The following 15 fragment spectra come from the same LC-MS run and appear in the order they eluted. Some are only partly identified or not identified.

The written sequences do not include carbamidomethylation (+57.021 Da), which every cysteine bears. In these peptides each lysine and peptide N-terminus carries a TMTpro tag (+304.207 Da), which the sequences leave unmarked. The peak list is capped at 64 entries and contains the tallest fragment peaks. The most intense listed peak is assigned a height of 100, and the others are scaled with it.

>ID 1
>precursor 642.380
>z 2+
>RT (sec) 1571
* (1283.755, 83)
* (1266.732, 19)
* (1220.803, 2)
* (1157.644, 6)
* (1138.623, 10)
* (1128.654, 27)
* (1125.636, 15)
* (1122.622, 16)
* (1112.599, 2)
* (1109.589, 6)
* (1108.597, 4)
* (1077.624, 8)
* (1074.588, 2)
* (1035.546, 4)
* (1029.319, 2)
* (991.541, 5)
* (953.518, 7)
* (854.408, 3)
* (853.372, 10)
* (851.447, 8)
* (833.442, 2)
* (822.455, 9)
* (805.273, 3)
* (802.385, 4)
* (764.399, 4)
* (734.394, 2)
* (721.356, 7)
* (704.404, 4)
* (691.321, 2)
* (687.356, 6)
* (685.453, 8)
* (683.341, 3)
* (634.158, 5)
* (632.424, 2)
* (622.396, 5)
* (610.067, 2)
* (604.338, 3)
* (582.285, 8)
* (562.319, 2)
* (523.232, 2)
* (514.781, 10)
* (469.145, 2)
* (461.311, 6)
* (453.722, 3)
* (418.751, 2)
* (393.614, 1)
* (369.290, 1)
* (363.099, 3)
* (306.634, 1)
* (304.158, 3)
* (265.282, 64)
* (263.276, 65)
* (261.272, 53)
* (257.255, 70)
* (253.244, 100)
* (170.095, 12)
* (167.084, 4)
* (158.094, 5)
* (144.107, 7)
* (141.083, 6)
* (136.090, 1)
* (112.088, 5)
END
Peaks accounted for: none made
Leading candidate: none found
Neutral mass: 1282.745 Da

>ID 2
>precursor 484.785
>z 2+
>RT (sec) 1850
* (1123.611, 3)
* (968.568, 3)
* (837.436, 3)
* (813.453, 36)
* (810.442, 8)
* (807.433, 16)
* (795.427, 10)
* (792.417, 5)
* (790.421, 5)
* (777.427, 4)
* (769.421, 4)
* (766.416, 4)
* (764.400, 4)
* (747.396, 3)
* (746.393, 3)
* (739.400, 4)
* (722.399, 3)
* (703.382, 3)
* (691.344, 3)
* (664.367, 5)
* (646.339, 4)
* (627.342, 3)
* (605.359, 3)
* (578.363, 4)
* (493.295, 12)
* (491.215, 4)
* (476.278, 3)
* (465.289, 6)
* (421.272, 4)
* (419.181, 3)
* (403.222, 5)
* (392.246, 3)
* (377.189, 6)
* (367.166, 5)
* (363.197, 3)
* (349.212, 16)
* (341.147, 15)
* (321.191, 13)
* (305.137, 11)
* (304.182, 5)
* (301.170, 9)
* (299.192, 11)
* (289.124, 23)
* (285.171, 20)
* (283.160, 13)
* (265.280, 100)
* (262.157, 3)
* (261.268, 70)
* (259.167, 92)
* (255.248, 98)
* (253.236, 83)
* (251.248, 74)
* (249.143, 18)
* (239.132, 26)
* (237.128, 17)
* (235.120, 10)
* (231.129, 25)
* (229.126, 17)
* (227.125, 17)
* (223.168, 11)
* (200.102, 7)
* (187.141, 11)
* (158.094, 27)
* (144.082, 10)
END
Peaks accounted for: none made
Leading candidate: unknown
Neutral mass: 967.555 Da

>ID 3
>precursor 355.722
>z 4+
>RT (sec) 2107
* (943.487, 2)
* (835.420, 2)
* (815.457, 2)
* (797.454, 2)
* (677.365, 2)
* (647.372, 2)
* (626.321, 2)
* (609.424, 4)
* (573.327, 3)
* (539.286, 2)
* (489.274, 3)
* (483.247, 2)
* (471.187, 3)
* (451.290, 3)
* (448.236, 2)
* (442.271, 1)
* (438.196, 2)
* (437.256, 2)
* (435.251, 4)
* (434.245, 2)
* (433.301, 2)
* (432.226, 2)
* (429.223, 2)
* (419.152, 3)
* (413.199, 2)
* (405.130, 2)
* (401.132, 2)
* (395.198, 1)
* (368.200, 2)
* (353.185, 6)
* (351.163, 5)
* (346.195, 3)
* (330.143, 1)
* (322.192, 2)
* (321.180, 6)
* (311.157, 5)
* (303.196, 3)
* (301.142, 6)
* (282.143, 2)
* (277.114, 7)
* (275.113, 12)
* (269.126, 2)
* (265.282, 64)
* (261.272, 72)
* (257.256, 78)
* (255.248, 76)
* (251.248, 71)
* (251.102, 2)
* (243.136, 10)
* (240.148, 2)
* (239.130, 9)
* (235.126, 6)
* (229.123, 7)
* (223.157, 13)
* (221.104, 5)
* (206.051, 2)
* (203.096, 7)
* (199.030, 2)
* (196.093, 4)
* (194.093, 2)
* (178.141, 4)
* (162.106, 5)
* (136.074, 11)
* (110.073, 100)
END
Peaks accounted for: none made
Leading candidate: not identified
Neutral mass: 1418.859 Da

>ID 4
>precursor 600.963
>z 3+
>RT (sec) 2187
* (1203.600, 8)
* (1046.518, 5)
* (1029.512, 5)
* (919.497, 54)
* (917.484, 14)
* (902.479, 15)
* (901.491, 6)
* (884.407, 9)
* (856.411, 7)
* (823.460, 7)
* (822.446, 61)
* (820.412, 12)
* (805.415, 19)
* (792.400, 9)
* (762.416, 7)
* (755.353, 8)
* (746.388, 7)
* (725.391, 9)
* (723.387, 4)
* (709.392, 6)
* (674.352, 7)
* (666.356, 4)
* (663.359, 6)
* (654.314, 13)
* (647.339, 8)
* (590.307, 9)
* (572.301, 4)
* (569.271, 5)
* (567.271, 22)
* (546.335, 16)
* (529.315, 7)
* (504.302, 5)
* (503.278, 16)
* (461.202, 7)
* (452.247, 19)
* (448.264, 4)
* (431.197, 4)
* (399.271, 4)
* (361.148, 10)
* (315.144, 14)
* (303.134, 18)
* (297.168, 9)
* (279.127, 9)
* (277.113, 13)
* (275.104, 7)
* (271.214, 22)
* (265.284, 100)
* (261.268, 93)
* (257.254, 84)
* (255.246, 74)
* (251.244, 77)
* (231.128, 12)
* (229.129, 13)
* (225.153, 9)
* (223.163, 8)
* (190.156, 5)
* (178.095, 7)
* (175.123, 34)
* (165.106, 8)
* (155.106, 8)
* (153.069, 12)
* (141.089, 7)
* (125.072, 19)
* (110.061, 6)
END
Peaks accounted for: none made
Leading candidate: none found
Neutral mass: 1799.867 Da

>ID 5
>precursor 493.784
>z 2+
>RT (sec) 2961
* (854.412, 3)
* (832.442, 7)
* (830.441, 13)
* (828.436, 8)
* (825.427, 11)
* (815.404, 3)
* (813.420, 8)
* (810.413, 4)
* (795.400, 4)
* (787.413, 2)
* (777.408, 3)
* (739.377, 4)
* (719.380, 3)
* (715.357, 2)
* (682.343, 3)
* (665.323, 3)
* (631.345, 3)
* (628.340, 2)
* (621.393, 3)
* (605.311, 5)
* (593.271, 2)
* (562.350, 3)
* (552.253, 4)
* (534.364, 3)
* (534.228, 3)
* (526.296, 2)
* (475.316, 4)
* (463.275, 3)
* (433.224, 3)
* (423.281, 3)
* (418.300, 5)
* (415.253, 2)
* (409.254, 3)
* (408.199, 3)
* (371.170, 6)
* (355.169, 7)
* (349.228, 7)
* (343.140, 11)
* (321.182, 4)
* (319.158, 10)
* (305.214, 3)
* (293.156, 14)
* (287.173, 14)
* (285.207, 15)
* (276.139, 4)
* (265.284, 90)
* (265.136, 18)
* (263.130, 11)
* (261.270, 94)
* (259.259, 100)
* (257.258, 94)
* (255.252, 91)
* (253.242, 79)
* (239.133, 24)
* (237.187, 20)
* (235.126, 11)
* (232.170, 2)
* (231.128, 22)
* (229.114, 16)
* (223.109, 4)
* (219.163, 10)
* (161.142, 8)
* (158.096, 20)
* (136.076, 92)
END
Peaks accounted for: none made
Leading candidate: no peptide assigned
Neutral mass: 985.553 Da

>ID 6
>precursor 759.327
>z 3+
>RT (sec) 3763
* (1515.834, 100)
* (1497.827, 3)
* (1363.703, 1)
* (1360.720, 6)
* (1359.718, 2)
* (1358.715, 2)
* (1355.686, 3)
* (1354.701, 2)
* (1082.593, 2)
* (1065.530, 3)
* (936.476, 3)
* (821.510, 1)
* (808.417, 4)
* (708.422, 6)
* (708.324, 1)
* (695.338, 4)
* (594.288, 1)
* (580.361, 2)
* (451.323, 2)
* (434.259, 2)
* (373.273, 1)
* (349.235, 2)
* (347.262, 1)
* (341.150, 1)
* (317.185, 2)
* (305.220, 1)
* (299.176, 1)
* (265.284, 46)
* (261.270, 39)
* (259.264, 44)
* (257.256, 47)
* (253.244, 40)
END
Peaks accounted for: none made
Leading candidate: no confident match
Neutral mass: 2274.959 Da
Several fragments fit a peptide of similar m/z: ECTIQEK (2+), giving y1 451.323, y2 580.361, b2 594.288, b3 695.338, y3 708.422, b4 808.417, y4 821.510, b5 936.476

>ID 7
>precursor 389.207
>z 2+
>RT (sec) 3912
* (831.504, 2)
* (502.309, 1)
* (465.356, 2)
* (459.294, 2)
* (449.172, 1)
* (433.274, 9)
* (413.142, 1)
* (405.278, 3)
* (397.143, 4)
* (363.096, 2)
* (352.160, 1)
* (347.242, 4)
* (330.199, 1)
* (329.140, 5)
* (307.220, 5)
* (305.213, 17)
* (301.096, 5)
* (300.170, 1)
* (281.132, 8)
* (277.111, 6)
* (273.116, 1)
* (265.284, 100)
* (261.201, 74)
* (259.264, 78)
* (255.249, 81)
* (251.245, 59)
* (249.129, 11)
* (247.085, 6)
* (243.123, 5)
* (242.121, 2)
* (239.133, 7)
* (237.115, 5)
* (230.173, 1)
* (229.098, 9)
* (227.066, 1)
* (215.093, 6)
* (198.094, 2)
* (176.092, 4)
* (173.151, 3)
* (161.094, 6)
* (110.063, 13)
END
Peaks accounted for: none made
Leading candidate: unassigned
Neutral mass: 776.399 Da

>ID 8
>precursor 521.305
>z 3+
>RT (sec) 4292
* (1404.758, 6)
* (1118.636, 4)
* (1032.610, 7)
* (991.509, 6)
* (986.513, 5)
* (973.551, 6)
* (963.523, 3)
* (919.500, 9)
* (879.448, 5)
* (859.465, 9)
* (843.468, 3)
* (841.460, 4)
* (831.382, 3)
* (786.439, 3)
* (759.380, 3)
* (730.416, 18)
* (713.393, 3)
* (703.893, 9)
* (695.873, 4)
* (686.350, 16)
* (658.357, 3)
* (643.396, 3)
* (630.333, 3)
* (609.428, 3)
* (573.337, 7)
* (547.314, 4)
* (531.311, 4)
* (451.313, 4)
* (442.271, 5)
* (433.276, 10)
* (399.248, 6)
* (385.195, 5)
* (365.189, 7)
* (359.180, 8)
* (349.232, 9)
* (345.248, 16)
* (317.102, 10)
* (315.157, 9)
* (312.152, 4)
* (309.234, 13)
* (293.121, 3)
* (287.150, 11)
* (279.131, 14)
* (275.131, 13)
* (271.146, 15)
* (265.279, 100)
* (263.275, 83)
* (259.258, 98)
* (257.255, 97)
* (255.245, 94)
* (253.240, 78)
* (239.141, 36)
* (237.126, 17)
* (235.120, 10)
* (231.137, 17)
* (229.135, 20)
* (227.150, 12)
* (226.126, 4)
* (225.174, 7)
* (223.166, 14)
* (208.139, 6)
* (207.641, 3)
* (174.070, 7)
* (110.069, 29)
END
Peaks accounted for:
y5: 643.396
y6: 730.416
y7: 859.465
b5: 919.500
b6: 1032.610
y6-NH3: 713.393
y7-H2O: 841.460
b2-NH3: 573.337
Leading candidate: ERLESLNIQR
How sure: 0.40
Lower-ranked matches: n/a
Neutral mass: 1560.893 Da

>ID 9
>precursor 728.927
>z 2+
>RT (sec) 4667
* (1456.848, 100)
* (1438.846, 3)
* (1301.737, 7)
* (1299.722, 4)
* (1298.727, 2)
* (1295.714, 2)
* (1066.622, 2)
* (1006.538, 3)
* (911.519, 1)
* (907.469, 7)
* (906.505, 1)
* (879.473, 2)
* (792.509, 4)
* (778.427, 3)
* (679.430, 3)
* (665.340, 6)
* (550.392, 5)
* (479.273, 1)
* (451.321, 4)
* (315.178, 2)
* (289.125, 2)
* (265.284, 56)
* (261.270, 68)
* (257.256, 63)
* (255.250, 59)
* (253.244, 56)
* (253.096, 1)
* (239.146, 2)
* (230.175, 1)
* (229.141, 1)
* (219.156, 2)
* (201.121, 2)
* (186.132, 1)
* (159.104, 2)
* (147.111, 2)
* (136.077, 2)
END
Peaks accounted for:
y1: 451.321
y2: 550.392
y3: 679.430
y4: 792.509
b4: 665.340
b5: 778.427
b6: 907.469
b7: 1006.538
a2: 479.273
a6: 879.473
parent: 1456.848
Leading candidate: SDASLEVK
How sure: 0.70
Lower-ranked matches: n/a
Neutral mass: 1455.839 Da

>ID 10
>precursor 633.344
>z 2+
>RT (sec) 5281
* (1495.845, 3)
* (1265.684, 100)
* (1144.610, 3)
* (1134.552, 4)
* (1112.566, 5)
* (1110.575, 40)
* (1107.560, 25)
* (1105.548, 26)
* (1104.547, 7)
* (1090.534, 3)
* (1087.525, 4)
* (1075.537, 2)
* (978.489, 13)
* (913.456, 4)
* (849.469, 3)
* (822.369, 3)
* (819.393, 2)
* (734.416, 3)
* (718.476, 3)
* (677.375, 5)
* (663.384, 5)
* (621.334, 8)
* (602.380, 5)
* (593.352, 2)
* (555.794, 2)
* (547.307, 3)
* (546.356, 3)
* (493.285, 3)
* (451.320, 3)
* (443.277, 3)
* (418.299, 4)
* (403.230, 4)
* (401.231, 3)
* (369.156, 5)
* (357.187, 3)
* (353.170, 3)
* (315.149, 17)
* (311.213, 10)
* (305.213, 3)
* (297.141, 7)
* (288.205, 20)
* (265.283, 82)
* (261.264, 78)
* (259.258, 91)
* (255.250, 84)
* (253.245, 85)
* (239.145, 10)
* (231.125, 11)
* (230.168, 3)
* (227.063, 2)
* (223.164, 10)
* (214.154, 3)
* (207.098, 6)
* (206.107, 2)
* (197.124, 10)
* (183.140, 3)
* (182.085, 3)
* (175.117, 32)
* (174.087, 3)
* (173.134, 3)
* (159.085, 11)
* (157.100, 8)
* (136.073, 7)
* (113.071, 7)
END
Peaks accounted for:
y1: 175.117
y2: 288.205
y3: 403.230
b2: 493.285
b3: 621.334
b4: 734.416
b6: 978.489
parent: 1265.684
intact tag: 305.213
Leading candidate: GMQLEDLR
How sure: 0.75
Lower-ranked matches: n/a
Neutral mass: 1264.673 Da

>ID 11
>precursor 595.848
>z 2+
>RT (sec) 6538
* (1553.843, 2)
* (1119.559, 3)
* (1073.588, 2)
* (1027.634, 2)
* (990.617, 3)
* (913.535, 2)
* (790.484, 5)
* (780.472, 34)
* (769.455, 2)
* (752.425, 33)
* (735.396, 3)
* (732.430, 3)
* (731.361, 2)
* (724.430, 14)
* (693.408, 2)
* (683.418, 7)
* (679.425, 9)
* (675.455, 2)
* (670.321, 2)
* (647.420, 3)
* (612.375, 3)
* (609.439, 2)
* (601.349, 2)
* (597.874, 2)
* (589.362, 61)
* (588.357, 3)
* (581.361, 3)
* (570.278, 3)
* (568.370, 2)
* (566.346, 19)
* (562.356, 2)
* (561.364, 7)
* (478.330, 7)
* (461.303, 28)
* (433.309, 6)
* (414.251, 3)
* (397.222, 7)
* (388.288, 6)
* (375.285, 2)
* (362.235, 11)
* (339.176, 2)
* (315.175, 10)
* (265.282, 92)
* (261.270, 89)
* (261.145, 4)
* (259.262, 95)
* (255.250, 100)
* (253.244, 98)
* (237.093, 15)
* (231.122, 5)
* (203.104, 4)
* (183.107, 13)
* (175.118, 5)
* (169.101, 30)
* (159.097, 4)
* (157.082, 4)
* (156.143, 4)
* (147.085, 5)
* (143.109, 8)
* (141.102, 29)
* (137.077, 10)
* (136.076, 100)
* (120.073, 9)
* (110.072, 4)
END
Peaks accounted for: none made
Leading candidate: unidentified
Neutral mass: 1189.681 Da

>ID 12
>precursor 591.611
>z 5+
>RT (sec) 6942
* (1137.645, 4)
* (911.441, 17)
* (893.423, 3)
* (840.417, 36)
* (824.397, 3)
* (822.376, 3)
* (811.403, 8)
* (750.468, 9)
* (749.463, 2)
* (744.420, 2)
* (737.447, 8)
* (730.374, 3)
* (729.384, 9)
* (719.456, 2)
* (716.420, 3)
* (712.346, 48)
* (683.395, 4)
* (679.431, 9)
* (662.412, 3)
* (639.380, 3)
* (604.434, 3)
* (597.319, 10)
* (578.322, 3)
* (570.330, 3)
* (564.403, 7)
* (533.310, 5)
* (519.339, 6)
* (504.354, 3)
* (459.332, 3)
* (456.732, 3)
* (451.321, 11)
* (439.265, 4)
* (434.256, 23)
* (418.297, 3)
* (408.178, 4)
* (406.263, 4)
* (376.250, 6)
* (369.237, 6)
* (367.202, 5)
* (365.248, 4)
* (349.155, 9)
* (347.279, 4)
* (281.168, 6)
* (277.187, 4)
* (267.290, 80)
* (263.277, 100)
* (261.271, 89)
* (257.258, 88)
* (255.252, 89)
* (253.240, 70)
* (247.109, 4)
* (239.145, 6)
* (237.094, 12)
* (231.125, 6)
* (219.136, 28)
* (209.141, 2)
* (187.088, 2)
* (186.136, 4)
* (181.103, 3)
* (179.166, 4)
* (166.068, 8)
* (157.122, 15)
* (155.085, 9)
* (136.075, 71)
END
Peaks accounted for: none made
Leading candidate: none found
Neutral mass: 2953.019 Da

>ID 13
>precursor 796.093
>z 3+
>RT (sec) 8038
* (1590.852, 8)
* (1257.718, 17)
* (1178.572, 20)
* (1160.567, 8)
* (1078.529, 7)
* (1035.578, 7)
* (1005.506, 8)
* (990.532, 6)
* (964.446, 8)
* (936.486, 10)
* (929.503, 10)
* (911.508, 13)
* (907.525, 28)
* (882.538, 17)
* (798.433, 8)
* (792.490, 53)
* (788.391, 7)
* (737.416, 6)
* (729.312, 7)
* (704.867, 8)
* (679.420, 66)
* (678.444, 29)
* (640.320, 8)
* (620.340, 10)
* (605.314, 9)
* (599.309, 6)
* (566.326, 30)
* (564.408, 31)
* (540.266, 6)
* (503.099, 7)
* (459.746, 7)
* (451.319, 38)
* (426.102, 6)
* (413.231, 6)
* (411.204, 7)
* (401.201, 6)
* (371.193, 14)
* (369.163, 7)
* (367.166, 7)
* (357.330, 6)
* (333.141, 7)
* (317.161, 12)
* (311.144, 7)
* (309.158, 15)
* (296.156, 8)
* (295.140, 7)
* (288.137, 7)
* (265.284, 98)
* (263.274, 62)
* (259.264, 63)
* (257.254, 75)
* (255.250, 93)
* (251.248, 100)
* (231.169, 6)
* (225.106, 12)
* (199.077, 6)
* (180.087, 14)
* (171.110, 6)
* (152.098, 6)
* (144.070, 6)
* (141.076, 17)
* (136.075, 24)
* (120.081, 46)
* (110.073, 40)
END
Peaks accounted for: none made
Leading candidate: unknown
Neutral mass: 2385.257 Da

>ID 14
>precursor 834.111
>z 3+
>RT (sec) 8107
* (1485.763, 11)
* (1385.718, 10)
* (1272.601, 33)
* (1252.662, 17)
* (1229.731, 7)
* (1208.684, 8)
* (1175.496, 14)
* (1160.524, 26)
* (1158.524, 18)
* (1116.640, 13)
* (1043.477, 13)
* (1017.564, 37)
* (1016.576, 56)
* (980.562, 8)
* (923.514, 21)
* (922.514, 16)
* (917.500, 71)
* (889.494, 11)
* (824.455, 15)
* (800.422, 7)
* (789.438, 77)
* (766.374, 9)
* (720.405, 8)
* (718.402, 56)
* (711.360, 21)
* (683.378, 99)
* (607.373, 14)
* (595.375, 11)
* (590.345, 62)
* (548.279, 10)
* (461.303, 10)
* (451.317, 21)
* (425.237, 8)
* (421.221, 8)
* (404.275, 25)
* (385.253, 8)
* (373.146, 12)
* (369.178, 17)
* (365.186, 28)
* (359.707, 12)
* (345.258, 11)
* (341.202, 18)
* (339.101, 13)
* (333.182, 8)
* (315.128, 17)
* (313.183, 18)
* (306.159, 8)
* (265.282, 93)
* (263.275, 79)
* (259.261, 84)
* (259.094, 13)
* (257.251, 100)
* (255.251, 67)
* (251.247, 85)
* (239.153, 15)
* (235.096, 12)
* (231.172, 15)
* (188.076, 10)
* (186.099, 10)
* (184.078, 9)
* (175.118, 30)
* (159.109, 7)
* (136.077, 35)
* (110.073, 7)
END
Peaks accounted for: none made
Leading candidate: unknown
Neutral mass: 2499.311 Da

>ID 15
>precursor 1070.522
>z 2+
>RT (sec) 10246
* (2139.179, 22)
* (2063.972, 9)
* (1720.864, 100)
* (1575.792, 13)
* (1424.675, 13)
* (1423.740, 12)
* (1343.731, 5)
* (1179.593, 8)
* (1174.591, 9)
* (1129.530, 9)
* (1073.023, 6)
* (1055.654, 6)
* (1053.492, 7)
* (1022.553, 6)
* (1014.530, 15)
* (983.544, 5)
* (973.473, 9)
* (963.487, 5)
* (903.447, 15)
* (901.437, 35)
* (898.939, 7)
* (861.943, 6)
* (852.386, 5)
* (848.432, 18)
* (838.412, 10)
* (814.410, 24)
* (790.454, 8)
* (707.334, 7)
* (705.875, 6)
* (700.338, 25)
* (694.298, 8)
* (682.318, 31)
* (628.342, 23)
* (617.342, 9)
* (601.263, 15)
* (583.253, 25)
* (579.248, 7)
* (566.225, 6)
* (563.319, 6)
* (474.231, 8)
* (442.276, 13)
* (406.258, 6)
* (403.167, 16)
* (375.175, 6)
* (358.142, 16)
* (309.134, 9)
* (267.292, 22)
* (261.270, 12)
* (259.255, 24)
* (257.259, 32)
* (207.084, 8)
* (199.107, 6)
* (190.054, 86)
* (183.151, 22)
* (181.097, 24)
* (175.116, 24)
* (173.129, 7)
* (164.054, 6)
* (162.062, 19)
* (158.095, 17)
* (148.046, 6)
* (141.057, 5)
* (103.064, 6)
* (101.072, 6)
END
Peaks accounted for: none made
Leading candidate: no confident match
Neutral mass: 2139.029 Da

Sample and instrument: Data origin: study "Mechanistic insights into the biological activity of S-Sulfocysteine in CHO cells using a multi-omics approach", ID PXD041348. The sample derives from Cricetulus griseus. Proteins were proteolysed with trypsin. The peptides were measured on timsTOF Pro.